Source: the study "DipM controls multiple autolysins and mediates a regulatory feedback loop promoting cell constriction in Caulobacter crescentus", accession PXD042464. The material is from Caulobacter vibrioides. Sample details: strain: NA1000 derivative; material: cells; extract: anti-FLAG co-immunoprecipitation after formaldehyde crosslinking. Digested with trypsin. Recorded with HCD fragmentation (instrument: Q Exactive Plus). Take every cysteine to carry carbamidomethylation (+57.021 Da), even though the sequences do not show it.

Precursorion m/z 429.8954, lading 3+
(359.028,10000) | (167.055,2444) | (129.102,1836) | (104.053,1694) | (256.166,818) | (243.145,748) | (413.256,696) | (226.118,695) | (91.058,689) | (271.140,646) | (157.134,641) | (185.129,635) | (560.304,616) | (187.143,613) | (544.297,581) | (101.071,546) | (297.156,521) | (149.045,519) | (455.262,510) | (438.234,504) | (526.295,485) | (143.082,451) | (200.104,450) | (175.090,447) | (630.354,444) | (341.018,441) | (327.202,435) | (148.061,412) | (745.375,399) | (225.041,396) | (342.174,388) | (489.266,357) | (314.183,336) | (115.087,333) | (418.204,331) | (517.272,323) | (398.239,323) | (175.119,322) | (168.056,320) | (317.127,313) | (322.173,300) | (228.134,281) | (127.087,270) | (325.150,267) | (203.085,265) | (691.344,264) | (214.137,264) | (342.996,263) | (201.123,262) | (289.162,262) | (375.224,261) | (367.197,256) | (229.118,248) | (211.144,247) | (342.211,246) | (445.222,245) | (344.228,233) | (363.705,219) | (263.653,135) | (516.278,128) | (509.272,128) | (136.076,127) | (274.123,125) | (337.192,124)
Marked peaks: immonium Q at 101.071 | immonium M at 104.053 | y1 at 148.061 | a2 at 157.134 | b2 at 185.129 | y2-H2O at 229.118 | b3 at 256.166 | AAQ internal at 271.140 | AAM internal at 274.123 | ANK internal at 314.183 | MAN internal at 317.127 | b4 at 327.202 | NKV internal at 342.211 | y3 at 375.224 | b5-NH3 at 438.234 | MANK internal at 445.222 | b5 at 455.262 | y4 at 489.266 | b6-NH3 at 509.272 | b6 at 526.295 | y5 at 560.304 | y6 at 691.344
Rank 1: LAAAQAAMANKVE [firm, 99%]
Mods: none; Precursor mass error: -0.7 ppm; From protein: Pyruvate, phosphate dikinase (CCNA_01538, A0A0H3C7L8); Protein positions: 884-896; Precursor neutral mass: 1286.664 Da